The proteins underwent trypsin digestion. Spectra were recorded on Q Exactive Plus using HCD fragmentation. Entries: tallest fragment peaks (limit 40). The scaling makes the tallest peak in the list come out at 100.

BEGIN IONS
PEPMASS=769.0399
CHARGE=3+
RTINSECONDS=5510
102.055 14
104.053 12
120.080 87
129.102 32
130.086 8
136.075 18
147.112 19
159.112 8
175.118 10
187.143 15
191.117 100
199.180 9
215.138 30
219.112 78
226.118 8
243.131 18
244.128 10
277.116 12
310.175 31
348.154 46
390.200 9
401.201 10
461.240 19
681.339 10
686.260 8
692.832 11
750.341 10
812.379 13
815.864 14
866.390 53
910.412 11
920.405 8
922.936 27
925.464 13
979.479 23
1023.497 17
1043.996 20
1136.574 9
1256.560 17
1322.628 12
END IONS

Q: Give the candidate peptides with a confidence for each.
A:
1. AFELITMDKTDDLMEEIYK [near certain]

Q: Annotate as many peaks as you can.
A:
m/z 147.112: y1 +K
m/z 310.175: y2 +Y
m/z 681.339: y5 +EEI
m/z 812.379: y6 +M
m/z 925.464: y7 +L
m/z 1256.560: y10 +TDD
m/z 692.832: y11^2+ +K
m/z 750.341: y12^2+ +D
m/z 815.864: y13^2+ +M
m/z 866.390: y14^2+ +T
m/z 922.936: y15^2+ +I
m/z 979.479: y16^2+ +L
m/z 1043.996: y17^2+ +E
m/z 219.112: b2 +AF
m/z 348.154: b3 +E
m/z 461.240: b4 +L
m/z 129.102: y1-H2O
m/z 130.086: y1-NH3
m/z 191.117: a2
m/z 187.143: int. IT-CO
m/z 215.138: int. IT
m/z 243.131: int. EL
m/z 244.128: int. DK
m/z 277.116: int. FE
m/z 390.200: int. FEL
m/z 102.055: imm E
m/z 104.053: imm M
m/z 120.080: imm F
m/z 136.075: imm Y

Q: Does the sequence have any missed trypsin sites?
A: 1 missed, following K9.

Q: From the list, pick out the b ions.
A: b2, b3 and b4.